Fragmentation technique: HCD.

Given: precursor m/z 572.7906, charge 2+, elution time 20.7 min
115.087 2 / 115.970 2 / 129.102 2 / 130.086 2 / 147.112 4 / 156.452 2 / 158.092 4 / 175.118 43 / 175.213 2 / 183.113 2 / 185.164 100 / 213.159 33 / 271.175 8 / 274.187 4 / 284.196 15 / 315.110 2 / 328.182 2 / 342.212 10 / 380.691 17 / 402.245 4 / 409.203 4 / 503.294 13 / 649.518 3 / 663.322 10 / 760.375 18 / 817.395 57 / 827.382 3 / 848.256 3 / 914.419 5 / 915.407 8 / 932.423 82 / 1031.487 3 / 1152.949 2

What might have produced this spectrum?
1. LVDGPC[Carbamidomethyl]TQVR	99%

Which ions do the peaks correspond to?
175.118 -> y_1; 274.187 -> y_2; 402.245 -> y_3; 503.294 -> y_4; 663.322 -> y_5; 760.375 -> y_6; 380.691 -> y_6^2; 817.395 -> y_7; 409.203 -> y_7^2; 932.423 -> y_8; 1031.487 -> y_9; 213.159 -> b_2; 328.182 -> b_3; 158.092 -> y_1-17; 914.419 -> y_8-18; 185.164 -> a_2; 315.110 -> GPC[Carbamidomethyl] internal

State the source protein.
Large ribosomal subunit protein eL14 (RPL14, P50914), residues 37 to 46.

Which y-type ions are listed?
y1, y2, y3, y4, y5, y6, y7, y8 and y9.

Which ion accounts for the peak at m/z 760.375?
Peak at m/z 760.375, assigned y_6: the last 6 residues (PCTQVR), charge 1+.